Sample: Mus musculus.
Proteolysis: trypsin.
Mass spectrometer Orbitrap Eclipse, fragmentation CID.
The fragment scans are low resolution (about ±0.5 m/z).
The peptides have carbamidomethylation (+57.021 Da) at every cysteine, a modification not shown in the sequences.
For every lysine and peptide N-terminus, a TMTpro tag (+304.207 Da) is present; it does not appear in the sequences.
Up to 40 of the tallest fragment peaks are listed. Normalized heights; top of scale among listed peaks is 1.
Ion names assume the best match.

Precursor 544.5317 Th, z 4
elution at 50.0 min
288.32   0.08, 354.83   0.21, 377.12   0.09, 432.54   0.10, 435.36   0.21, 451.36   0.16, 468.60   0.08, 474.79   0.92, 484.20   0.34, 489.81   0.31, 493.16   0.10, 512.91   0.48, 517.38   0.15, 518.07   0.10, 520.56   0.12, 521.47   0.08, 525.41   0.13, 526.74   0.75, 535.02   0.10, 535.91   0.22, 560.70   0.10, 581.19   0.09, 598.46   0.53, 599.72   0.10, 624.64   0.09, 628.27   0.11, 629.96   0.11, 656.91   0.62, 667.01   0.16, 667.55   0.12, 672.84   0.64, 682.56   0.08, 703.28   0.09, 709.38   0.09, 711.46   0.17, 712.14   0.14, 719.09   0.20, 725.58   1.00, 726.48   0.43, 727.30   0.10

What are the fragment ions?
288.32 y2; 432.54 y6^2; 435.36 y3; 468.60 b1; 484.20 b9^3; 526.74 b10^3; 598.46 y4; 628.27 b7^2; 656.91 b8^2; 712.14 y11^2; 725.58 b9^2 or a3

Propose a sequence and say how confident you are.
1. YERPNYQGHQYFLR (prob. 99%)